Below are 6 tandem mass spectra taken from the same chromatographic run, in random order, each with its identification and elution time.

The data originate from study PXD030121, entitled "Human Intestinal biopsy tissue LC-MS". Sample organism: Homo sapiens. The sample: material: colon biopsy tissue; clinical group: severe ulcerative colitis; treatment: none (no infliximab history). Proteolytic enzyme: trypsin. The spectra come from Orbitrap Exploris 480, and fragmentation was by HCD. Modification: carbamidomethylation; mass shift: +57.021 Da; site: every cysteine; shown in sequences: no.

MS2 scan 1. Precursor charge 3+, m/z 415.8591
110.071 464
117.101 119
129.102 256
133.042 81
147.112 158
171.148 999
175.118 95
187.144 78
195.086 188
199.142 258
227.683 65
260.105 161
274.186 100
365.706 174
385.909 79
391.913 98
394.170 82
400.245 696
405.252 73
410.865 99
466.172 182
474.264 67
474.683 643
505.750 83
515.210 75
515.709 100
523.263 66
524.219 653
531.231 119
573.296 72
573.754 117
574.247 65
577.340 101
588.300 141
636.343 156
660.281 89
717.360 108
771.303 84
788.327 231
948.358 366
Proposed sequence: VVVCQEHSCK (0.99)
Annotated peaks: 110.071 is immonium H | 129.102 is y1-18 | 133.042 is immonium C(cam) | 147.112 is y1 | 171.148 is a2 | 199.142 is b2 | 260.105 is internal VC | 394.170 is y3 | 466.172 is y7-17(2+) | 474.683 is y7(2+) | 515.210 is y8-18(2+) | 515.709 is y8-17(2+) | 524.219 is y8(2+) | 531.231 is y4 | 573.754 is y9(2+) | 660.281 is y5 | 771.303 is y6-17 | 788.327 is y6 | 948.358 is y7
Recorded at 5.4 min

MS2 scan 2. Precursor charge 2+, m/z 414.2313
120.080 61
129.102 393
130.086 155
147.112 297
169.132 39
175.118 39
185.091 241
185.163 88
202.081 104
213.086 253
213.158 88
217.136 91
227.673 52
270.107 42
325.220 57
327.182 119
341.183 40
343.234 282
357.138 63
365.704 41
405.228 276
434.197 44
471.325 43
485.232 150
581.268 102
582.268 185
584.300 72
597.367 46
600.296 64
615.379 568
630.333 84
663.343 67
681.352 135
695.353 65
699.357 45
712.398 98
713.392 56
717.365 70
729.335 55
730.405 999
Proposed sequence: PDGSKPVK (0.99)
Annotated peaks: 129.102 is y1-18 | 130.086 is y1-17 | 147.112 is y1 | 185.091 is a2 | 213.086 is b2 | 270.107 is b3 | 325.220 is y3-18 | 341.183 is b7(2+) | 343.234 is y3 | 357.138 is b4 | 365.704 is y7(2+) | 405.228 is precursor-18(2+) | 471.325 is y4 | 485.232 is b5 | 597.367 is y6-18 | 615.379 is y6 | 663.343 is b7-18 | 681.352 is b7 | 712.398 is y7-18 | 730.405 is y7
Recorded at 25.6 min

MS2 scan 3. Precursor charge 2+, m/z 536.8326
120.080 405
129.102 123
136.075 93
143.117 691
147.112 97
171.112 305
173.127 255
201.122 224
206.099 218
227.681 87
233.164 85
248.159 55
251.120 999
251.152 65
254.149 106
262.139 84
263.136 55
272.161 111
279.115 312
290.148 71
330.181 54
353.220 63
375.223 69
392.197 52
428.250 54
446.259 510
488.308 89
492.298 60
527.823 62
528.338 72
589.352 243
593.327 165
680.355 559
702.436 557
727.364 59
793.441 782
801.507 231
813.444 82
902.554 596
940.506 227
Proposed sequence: AVTVLTLLDK (0.99)
Annotated peaks: 129.102 is y1-18 | 143.117 is a2 | 147.112 is y1 | 171.112 is b2 | 254.149 is b3-18 | 262.139 is y2 | 272.161 is b3 | 353.220 is b4-18 | 375.223 is y3 | 488.308 is y4 | 527.823 is precursor-18(2+) | 589.352 is y5 | 702.436 is y6 | 801.507 is y7 | 902.554 is y8
Recorded at 72.8 min

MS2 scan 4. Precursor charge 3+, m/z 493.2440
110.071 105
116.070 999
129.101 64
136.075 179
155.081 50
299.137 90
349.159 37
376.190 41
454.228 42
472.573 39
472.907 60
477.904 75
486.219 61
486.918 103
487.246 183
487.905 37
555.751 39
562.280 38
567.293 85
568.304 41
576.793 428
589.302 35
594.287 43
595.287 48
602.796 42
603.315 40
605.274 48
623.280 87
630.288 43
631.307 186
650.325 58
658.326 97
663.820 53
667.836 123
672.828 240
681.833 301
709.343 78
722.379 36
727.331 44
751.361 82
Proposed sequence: GPGHHHKPGLGEGTP (0.99)
Annotated peaks: 110.071 is immonium H | 116.070 is y1 | 155.081 is b2 | 349.159 is b4 | 376.190 is b7(2+) | 454.228 is internal PGLGE | 486.219 is b5 | 487.246 is precursor-18(3+) | 594.287 is b12-17(2+) | 602.796 is b12(2+) | 605.274 is b6-18 | 623.280 is b6 | 631.307 is b13(2+) | 672.828 is b14-18(2+) | 681.833 is b14(2+) | 709.343 is y8-18 | 751.361 is b7
Recorded at 6.2 min

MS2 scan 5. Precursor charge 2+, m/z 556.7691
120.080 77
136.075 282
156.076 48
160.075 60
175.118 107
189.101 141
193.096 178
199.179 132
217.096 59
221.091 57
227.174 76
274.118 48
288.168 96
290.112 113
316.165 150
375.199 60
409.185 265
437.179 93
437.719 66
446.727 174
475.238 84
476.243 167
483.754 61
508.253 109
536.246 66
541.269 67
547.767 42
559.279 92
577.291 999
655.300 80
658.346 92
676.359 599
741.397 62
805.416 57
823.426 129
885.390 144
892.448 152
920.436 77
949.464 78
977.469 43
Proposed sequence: GYS[Dehydrated]FVTTAER (0.90)
Annotated peaks: 120.080 is immonium F | 136.075 is immonium Y | 175.118 is y1 | 189.101 is internal S[Dehydrated]F-28 | 193.096 is a2 | 217.096 is internal S[Dehydrated]F | 221.091 is b2 | 290.112 is b3 | 316.165 is internal S[Dehydrated]FV | 375.199 is y3 | 409.185 is a4 | 437.179 is b4 | 437.719 is y8-18(2+) | 446.727 is y8(2+) | 476.243 is y4 | 508.253 is a5 | 536.246 is b5 | 547.767 is precursor-18(2+) | 559.279 is y5-18 | 577.291 is y5 | 658.346 is y6-18 | 676.359 is y6 | 805.416 is y7-18 | 823.426 is y7 | 892.448 is y8
Recorded at 28.7 min

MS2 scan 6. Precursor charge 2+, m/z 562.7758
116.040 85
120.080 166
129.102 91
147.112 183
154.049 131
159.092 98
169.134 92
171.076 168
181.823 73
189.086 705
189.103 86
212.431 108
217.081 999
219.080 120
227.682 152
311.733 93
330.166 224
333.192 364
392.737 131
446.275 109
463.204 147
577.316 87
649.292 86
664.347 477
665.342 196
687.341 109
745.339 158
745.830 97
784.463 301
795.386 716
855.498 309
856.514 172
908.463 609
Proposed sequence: SEIMSMIWK (0.99)
Annotated peaks: 129.102 is y1-18 | 147.112 is y1 | 159.092 is immonium W | 189.086 is a2 | 217.081 is b2 | 219.080 is internal MS | 330.166 is b3 | 333.192 is y2 | 446.275 is y3 | 463.204 is internal IMSM | 577.316 is y4 | 664.347 is y5 | 795.386 is y6 | 908.463 is y7
Recorded at 67.1 min